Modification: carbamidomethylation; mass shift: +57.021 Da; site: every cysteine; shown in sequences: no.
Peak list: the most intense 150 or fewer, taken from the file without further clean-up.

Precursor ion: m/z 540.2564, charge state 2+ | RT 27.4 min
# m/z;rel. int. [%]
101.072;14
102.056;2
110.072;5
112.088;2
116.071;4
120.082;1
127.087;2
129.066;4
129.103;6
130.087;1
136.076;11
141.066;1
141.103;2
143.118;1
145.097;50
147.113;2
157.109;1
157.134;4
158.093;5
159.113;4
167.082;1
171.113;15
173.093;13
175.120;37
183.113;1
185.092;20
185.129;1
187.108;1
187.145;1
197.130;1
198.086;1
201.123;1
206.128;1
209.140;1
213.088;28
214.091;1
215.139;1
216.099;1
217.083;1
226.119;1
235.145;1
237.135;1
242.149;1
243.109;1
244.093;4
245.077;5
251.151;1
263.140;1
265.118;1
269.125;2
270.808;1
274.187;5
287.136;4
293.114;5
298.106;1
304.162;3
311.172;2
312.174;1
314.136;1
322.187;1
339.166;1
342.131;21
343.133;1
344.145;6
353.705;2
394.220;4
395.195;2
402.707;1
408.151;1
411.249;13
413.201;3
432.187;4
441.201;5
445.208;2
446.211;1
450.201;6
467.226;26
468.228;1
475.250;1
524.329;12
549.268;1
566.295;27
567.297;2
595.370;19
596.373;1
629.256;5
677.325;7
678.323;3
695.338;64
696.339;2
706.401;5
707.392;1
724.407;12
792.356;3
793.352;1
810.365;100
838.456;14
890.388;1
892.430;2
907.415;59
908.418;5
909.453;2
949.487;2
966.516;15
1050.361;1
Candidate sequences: {"TAPDEVYER": 0.99}
PTMs: none | Bonds covered: 7 of 8 | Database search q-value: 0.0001
Ions assigned: 102.056 is Imm-E | 112.088 is Imm-R-NH3 | 136.076 is Imm-Y | 145.097 is a2 | 157.109 is y1-H2O | 158.093 is y1-NH3 | 173.093 is b2 | 175.120 is y1 | 185.092 is internal PD-CO | 213.088 is internal PD | 214.091 is internal PD isotope | 217.083 is internal DE-CO | 235.145 is internal VY-CO | 242.149 is a3 | 245.077 is internal DE | 263.140 is internal VY | 265.118 is internal YE-CO | 287.136 is y2-NH3 | 293.114 is internal YE | 304.162 is y2 | 339.166 is y5-H2O 2+ | 342.131 is internal PDE | 343.133 is internal PDE isotope | 344.145 is internal DEV | 441.201 is internal PDEV | 445.208 is y7-H2O 2+ | 450.201 is y3-NH3 | 467.226 is y3 | 468.228 is y3 isotope | 549.268 is y4-NH3 | 566.295 is y4 | 567.297 is y4 isotope | 677.325 is y5-H2O | 678.323 is y5-H2O isotope | 695.338 is y5 | 696.339 is y5 isotope | 792.356 is y6-H2O | 810.365 is y6 | 890.388 is y7-NH3 | 907.415 is y7 | 908.418 is y7 isotope
Likely also present: LGANEAIHVR, 2+, precursor 540.30. Ions: 171.113 is b2 | 274.187 is y2 | 411.249 is y3 | 524.329 is y4 | 595.370 is y5 | 724.407 is y6 | 838.456 is y7 | 966.516 is y9

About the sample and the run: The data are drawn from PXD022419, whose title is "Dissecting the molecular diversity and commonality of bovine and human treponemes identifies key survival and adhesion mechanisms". Conditions of this sample: organism: Treponema sp. T19; material: cell pellet. The proteins had been digested by trypsin. Analysis was carried out on Q Exactive.